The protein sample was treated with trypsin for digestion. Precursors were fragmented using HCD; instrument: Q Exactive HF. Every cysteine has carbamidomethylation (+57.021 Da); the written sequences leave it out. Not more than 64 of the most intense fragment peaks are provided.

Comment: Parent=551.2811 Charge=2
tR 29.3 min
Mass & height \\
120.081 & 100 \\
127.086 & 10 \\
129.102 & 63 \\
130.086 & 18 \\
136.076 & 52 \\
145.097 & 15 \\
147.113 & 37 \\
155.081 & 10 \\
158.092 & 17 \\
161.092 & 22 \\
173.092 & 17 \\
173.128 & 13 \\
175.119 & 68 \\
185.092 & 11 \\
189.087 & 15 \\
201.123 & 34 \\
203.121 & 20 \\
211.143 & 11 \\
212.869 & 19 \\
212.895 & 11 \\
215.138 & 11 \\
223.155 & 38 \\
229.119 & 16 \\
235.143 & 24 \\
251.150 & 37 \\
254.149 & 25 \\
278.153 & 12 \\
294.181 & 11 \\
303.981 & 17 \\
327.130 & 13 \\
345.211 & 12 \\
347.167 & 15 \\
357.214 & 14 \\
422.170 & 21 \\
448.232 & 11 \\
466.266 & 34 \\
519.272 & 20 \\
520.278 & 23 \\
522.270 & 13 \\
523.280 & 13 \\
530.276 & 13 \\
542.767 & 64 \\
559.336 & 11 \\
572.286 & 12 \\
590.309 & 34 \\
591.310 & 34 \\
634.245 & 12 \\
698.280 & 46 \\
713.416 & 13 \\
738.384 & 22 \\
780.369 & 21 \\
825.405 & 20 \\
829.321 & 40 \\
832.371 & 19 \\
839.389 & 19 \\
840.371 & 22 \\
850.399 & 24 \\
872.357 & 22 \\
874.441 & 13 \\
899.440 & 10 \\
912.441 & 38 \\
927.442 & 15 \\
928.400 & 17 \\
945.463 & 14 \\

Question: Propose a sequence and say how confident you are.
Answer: RIMESYFR 99%

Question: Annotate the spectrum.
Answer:
ion	m/z
immonium F	120.08
immonium Y	136.08
y1-NH3	158.09
y1	175.12
b4	530.28
p-NH3(2+)	542.77
y4	572.29
b6	780.37
y6	832.37
b7	927.44
y7	945.46

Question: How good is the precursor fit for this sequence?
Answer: By calculation the m/z is 551.2791, which means an error of +3.6 ppm.

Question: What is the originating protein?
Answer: Prolyl 3-hydroxylase 1 (P3H1, Q32P28), residues 547 to 554.